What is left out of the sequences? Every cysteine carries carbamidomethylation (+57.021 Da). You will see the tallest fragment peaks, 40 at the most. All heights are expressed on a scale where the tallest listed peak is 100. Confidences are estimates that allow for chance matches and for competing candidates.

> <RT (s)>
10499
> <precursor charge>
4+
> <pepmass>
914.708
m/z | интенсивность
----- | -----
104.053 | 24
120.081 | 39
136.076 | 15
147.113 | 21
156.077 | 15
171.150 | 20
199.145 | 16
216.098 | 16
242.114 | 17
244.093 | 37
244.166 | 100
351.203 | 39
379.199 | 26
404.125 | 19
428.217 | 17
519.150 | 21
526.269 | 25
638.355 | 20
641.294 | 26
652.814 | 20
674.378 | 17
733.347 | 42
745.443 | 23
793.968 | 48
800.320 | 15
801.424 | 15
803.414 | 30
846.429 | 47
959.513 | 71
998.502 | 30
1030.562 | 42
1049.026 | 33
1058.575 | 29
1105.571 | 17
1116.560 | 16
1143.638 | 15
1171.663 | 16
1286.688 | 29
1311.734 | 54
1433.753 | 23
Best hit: VVDNPIYLSDMGAALTGAESHELQDILEETSIPK [90%]
Modified residues: none
Bond coverage: 12 of 33
Protein: Lon protease homolog, mitochondrial (LONP1, A0A1D5NYJ2)
Protein positions: 304-337
Fragment ions: y2 at 244.166 | y19++ at 1049.026 | y7 at 803.414 | y18++ at 998.502 | M immonium at 104.053 | y1 at 147.113 | b6 at 638.355 | a2 at 171.150 | y20++ at 1105.571 | b4 at 428.217 | y6 at 674.378 | b2 at 199.145 | b10 at 1116.560 | b7 at 801.424 | Y immonium at 136.076
Apparently also in the isolation window: EPGLFDLVIINDDLEK (2+, m/z 915.48): y7 at 846.429 | y8 at 959.513 | y9 at 1058.575 | y10 at 1171.663 | y11 at 1286.688 | y12 at 1433.753

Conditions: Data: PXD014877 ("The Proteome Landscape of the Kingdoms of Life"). A survey of the proteomes of about 100 taxonomically diverse organisms from all kingdoms of life (bacteria, archaea, protists, fungi, plants, animals), measured with one standardized workflow using a microstructured chromatography column. Eukaryotic digests were split into 8 high-pH reversed-phase fractions, while prokaryotes were measured as single runs. The data are used to compare proteome composition across species and to train peptide property prediction. Recorded for this sample: organism: Gallus gallus; fraction: high-pH fraction 7. The peptides come from proteins digested with trypsin. Precursors were fragmented using HCD; instrument: Q Exactive.